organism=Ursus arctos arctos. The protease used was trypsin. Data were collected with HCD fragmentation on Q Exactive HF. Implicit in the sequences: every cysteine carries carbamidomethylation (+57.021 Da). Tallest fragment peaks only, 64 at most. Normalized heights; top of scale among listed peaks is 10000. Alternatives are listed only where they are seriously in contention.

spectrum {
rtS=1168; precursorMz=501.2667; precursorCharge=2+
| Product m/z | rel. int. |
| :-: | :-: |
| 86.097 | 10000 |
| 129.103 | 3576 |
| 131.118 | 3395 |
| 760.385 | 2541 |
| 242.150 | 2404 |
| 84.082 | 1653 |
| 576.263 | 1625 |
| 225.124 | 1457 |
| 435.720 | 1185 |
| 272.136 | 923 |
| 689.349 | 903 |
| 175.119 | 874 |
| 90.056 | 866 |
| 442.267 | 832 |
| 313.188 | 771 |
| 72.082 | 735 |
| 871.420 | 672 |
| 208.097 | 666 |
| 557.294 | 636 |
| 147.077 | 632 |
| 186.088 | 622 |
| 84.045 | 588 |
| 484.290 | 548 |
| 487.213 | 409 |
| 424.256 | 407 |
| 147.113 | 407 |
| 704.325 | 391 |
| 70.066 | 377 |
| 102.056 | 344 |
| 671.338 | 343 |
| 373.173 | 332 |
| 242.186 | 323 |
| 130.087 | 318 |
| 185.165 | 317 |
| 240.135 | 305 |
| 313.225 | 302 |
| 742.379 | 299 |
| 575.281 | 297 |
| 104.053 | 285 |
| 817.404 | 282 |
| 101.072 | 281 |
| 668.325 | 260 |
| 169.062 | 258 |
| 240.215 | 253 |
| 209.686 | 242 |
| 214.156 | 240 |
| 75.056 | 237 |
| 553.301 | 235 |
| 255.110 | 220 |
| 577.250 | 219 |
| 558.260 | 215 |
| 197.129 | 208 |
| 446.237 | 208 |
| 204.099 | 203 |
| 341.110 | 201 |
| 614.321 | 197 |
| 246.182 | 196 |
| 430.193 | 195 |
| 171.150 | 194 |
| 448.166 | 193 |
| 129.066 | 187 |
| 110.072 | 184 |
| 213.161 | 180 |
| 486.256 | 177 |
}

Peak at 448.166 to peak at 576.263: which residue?
The peaks are 128.097 apart, matching lysine (K) with residue mass 128.095.

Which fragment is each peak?
90.06 -> y1 +A; 147.08 -> y2 +G; 204.10 -> y3 +G; 448.17 -> y5 +ED; 576.26 -> y6 +K; 689.35 -> y7 +L; 760.39 -> y8 +A; 242.15 -> b2 +LQ; 313.19 -> b3 +A; 129.07 -> y2-H2O; 186.09 -> y3-H2O; 671.34 -> y7-H2O; 742.38 -> y8-H2O; 871.42 -> y9-NH3; 435.72 -> y9-H2O++; 225.12 -> b2-NH3; 214.16 -> a2; 242.19 -> internal LK; 313.23 -> internal ALK; 373.17 -> internal KED; 430.19 -> internal KEDG; 442.27 -> internal ALKE; 486.26 -> internal LKED; 84.05 -> immonium E-H2O; 84.08 -> immonium K-NH3; 86.10 -> immonium L/I; 101.07 -> immonium Q; 102.06 -> immonium E

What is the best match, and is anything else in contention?
LQALKEDGGA - 99%

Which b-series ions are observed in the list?
b2 and b3.

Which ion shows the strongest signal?
Identity of m/z 86.097: immonium L/I - the immonium ion of leucine or isoleucine.